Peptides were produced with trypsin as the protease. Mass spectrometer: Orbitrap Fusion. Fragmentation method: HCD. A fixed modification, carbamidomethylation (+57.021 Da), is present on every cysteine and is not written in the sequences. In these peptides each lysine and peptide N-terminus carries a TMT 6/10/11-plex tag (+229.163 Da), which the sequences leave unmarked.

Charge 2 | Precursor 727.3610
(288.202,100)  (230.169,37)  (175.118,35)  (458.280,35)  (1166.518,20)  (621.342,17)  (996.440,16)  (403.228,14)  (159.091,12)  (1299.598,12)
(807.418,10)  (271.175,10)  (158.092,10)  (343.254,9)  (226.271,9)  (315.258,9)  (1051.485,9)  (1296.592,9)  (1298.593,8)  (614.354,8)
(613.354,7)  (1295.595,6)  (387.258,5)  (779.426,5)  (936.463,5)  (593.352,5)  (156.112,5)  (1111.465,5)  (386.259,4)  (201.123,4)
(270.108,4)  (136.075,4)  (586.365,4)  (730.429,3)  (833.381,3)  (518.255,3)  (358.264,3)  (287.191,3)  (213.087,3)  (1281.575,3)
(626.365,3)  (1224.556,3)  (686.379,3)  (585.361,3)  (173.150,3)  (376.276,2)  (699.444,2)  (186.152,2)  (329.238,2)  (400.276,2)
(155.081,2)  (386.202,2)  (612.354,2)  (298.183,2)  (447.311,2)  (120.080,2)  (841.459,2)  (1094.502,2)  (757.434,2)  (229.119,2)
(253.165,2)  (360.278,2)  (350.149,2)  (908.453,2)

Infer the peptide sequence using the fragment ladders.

Precursor: m/z 727.3610; charge: 2+; neutral mass: 1452.707 Da.

y series | from C-terminus | start H2O + H+ (19.018):
y1 175.118: +156.100 = R
y2 288.202: +113.084 = L/I
y3 403.228: +115.026 = D
y4 518.255: +115.027 = D
y6 833.381: +315.126 = a mass that would fit E + W
y7 996.440: +163.059 = Y
y8 1111.465: +115.025 = D
Gap from the last y ion to MH+: 342.25 = L/I with the terminal +229.16

Here is the b series, read from the N-terminus and starting from a proton (1.007):
b1 343.254: +342.247 = L/I with the terminal +229.16
b2 458.280: +115.026 = D
b3 621.342: +163.062 = Y
b4 807.418: +186.076 = W
b5 936.463: +129.045 = E
b6 1051.485: +115.022 = D
b7 1166.518: +115.033 = D
Step from the final b ion to the whole peptide (MH+ - H2O): 269.19 = a mass that would fit L/I + R

The matching sequence is LDYWEDDLR, which has a calculated mass of 1452.709 Da. Caveat: nothing in these steps tells L from I.

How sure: secure, 99%
Marked peaks:
288.20: y2
230.17: whole tag
175.12: y1
458.28: b2
1166.52: b7
621.34: b3
996.44: y7
403.23: y3
159.09: imm. W
807.42: b4
271.18: y2-NH3
158.09: y1-NH3
343.25: b1
315.26: a1
1051.49: b6
779.43: a4
936.46: b5
593.35: a3
1111.47: y8
201.12: internal DL-CO
136.08: imm. Y
833.38: y6
518.26: y4
386.20: y3-NH3
229.12: internal DL
350.15: internal YW